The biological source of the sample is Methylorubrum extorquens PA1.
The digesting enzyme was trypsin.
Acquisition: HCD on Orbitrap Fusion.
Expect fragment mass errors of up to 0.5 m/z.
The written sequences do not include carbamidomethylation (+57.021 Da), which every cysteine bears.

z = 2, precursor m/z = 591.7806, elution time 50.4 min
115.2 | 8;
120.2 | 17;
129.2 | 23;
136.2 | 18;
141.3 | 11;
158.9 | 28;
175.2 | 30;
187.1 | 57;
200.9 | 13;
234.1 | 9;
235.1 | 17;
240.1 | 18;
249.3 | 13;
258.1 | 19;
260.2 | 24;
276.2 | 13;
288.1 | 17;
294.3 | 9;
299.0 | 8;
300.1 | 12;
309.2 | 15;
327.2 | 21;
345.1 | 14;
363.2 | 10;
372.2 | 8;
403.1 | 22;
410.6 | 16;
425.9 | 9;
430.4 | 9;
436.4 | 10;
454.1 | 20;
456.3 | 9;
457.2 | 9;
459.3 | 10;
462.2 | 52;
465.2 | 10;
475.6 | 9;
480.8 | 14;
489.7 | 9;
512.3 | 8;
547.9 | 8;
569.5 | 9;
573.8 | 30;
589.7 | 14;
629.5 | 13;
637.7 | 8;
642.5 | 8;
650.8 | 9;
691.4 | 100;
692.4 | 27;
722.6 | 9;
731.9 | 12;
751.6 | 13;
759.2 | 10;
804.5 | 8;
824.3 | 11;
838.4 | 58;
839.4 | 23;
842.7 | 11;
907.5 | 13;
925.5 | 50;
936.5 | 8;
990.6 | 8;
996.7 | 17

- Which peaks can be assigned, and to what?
  175.2 is y1 +R; 276.2 is y2 +T; 462.2 is y3 +W; 691.4 is y5 +TQ; 838.4 is y6 +F; 925.5 is y7 +S; 996.7 is y8 +A; 187.1 is b2 +AD; 258.1 is b3 +A; 345.1 is b4 +S; 240.1 is b3-H2O; 327.2 is b4-H2O; 990.6 is b9-H2O; 907.5 is b8 or y7-H2O; 120.2 is imm. F; 692.4 is y5 iso1; 839.4 is y6 iso1

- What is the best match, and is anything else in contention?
  ADASFTQWTR 99%

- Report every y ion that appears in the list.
  y1, y2, y3, y5, y6, y7 and y8.

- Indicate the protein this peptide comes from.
  Fumarylacetoacetate hydrolase family protein (KEC54_12160, A0AAX3WP01), residues 148 to 157 (other genes whose proteins hold it: 2).

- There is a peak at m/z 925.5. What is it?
  The annotation at m/z 925.5 is y7, which stands for the last 7 residues (SFTQWTR), charge 1+.

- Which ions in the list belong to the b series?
  b2, b3 and b4.